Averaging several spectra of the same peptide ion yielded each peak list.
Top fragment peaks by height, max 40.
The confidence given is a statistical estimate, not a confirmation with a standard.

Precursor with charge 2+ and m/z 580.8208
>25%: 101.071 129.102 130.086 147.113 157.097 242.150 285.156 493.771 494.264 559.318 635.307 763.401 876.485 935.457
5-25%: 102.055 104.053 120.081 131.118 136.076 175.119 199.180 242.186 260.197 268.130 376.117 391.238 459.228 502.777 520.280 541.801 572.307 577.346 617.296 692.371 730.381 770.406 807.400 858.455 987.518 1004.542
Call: (+43.01)-LQLKDEMLK 0.99
Modifications: carbamylation on the N-terminus
Elemental formula: C50H89N13O16S
Monoisotopic mass: 1159.6271 Da
Explained intensity: 75%
Backbone bonds with an ion: 8 of 8
Order not shown by the fragments: none
Assigned peaks: y1 = 147.11; y2 = 260.20; y3 = 391.24; y4 = 520.28; y5 = 635.31; y6 = 763.40; y7 = 876.49; y8 = 1004.54; y8++ = 502.78; b1 = 157.10; b2 = 285.16; b6 = 770.41; y1-NH3 = 130.09; y2-H2O = 242.19; y5-H2O = 617.30; y8-NH3 = 987.52; y8-H2O++ = 493.77; y8-NH3++ = 494.26; b2-NH3 = 268.13; a1 = 129.10; prec-NH3++ = 572.31; int(QL) = 242.15; int(DEM) = 376.12; immonium Q = 101.07; immonium E = 102.06; immonium M = 104.05

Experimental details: The biological source of the sample is Escherichia coli. How were the ions fragmented? By HCD.